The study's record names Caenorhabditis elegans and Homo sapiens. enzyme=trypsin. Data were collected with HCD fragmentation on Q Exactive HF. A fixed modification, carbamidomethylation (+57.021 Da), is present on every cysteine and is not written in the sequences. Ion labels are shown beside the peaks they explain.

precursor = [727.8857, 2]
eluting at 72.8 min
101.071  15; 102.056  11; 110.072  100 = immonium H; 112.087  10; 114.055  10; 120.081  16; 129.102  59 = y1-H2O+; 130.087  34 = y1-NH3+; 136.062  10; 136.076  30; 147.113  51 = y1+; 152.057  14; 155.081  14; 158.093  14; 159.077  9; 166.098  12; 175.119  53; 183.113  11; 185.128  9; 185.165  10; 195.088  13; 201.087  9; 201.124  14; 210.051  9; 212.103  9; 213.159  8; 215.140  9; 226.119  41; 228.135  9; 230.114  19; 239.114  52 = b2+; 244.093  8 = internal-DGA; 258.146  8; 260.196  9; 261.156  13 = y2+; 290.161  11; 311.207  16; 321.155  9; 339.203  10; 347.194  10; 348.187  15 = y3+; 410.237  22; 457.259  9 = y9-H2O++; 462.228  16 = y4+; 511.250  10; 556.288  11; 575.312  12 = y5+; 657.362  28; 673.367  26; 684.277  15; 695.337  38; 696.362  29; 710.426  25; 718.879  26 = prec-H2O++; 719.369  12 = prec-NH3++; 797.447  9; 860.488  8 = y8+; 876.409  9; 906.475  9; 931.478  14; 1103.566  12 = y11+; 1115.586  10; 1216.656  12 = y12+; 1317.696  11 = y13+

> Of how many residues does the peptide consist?
14 residues long.

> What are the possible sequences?
HTLDGAATLLNSNK - confident, 99%

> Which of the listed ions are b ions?
b2.